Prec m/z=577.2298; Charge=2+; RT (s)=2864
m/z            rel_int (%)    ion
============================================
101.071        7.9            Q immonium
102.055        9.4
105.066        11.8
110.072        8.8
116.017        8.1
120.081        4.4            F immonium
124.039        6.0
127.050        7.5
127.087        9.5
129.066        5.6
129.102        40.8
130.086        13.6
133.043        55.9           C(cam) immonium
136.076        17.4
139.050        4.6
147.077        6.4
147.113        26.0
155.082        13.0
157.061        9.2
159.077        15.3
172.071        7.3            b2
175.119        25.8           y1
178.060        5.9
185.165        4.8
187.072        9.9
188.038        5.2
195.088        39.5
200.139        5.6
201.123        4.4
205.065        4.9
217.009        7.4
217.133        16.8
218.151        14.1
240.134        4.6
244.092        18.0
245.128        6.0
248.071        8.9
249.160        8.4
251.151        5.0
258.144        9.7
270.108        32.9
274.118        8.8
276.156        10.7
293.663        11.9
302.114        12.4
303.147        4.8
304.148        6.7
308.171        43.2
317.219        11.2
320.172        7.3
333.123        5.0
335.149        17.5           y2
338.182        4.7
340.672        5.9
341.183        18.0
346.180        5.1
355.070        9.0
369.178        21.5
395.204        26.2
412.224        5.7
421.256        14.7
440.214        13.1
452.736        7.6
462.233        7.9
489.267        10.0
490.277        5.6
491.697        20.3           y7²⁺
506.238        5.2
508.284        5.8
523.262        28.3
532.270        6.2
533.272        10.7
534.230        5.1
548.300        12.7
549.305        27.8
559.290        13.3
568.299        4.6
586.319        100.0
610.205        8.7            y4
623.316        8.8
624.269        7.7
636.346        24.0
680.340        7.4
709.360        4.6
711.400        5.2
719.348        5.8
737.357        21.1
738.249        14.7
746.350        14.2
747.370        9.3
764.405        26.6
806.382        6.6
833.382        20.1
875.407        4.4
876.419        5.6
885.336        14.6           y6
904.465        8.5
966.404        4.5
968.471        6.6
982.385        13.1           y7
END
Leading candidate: GNPFQC[+57.0215]DC[+57.0215]R
Chance of being right: 90%
Modifications: carbamidomethylation on C6 and carbamidomethylation on C8; Molecular formula: C45H68N16O16S2; Precursor error: +0.9 ppm; Backbone bonds with an ion: 5 of 8; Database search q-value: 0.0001; Protein: Leucine-rich repeat LGI family member 4 (LGI4, Q8N135); Position in protein: 157-165; Organism: Homo sapiens; Residues the ladder does not order: G1-N2, F4-Q5, C6-D7
Likely co-fragmented peptide: GHIISDGGC[+57.0215]SC[+57.0215]PGDVAK [z=3] - y1 (147.113), b2 (195.088), y2 (218.151), b3 (308.171), y3 (317.219), b4 (421.256), y5 (489.267), b5 (508.284), y6 (586.319), b6 (623.316), b8 (737.357), y7 (746.350), y8 (833.382)

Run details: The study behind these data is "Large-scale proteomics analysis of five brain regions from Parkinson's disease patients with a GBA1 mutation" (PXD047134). Sample from Homo sapiens. Digestion protease: trypsin. Setup: Q Exactive HF, HCD.